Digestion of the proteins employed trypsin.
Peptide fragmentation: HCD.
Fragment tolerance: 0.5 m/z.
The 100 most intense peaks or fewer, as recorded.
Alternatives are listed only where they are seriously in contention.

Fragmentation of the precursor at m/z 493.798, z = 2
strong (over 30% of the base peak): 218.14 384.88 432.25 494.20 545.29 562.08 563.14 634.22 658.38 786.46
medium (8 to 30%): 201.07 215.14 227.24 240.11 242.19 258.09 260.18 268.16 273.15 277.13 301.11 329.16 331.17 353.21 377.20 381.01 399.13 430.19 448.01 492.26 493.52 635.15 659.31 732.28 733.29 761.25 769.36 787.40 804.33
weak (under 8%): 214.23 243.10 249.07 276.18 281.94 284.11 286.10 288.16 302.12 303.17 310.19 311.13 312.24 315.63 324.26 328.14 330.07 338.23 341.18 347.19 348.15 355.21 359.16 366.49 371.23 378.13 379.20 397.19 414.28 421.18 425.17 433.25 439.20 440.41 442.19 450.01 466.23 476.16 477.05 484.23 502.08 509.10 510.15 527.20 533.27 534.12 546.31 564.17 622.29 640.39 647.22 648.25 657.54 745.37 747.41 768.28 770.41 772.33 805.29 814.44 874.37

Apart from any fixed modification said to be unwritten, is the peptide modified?
No, none to report.

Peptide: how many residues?
Length: 9 residues.

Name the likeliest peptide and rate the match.
AEQLLTAIK
Estimated probability: 0.99

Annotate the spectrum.
201.07 -> b2+ | 242.19 -> y2-H2O+ | 260.18 -> y2+ | 301.11 -> a3+ | 311.13 -> b3-H2O+ | 329.16 -> b3+ | 331.17 -> y3+ | 425.17 -> b4-NH3+ | 432.25 -> y4+ | 433.25 -> y4+ M+1 | 442.19 -> b4+ | 545.29 -> y5+ | 546.31 -> y5+ M+1 | 640.39 -> y6-H2O+ | 658.38 -> y6+ | 659.31 -> y6+ M+1 | 786.46 -> y7+ | 787.40 -> y7+ M+1

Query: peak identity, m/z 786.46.
At m/z 786.46: y7+, corresponding to the last 7 residues (QLLTAIK), charge 1+.

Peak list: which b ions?
b2, b3 and b4.

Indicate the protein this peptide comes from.
Polyketide synthase PksM (pksM, P40872), residues 2766 to 2774.

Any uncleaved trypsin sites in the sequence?
Missed cleavages: none.